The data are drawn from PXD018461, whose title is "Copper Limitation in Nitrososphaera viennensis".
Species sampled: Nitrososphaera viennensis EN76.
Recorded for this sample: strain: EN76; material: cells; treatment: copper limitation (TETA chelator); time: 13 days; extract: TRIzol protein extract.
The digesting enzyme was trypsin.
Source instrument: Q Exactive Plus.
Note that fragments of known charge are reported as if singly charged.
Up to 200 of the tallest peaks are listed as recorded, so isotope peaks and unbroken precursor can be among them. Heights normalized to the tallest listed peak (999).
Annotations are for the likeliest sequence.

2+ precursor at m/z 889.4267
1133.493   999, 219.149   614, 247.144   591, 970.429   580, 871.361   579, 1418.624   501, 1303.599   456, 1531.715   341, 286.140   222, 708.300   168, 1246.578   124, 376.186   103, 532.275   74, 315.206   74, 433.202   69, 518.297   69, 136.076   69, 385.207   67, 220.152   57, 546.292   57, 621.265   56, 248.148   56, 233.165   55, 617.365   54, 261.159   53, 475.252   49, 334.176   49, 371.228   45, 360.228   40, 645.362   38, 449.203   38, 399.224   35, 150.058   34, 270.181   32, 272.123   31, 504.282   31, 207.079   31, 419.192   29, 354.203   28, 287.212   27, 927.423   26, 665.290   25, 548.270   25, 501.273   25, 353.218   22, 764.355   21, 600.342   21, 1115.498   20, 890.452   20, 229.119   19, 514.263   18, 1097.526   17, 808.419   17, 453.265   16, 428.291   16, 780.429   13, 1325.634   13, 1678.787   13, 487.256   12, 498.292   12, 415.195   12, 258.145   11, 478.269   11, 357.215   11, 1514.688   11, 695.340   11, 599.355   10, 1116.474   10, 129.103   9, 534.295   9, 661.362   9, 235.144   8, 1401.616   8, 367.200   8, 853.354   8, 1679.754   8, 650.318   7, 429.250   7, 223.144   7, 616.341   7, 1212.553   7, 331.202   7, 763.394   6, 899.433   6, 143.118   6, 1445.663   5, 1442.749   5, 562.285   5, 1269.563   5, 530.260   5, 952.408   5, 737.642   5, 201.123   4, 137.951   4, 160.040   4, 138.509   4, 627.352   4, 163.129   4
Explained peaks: 150.058 y1 +M, 207.079 y2 +G, 621.265 y5 +REE, 708.300 y6 +S, 871.361 y7 +Y, 970.429 y8 +V, 1133.493 y9 +Y, 1246.578 y10 +L, 1303.599 y11 +G, 1418.624 y12 +D, 1531.715 y13 +L, 1678.787 y14 +F, 247.144 b2 +VF, 360.228 b3 +L, 475.252 b4 +D, 532.275 b5 +G, 645.362 b6 +L, 808.419 b7 +Y, 853.354 y7-18, 1116.474 y9-17, 1514.688 y13-17, 514.263 b5-18, 627.352 b6-18, 219.149 a2, 504.282 a5, 617.365 a6, 780.429 a7, 201.123 int LD-28, 229.119 int LD, 233.165 int FL-28, 261.159 int FL, 286.140 int LDG, 334.176 int GLY, 376.186 int FLD, 399.224 int LDGL, 415.195 int REE, 449.203 int DGLY, 136.076 imm. Y, 220.152 a2+i, 248.148 b2+i
Leading candidate: VFLDGLYVYSREEGM
How sure: high
Other candidates: -
Chemical formula: C81H120N18O25S
Calculated monoisotopic mass: 1776.8393 Da
Precursor error: -0.2 ppm
Matched intensity: 86%
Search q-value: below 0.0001
Protein: Large ribosomal subunit protein uL6 (rpl6p, A0A060HGG4)
Residues: 173-187
Taxon: Nitrososphaera viennensis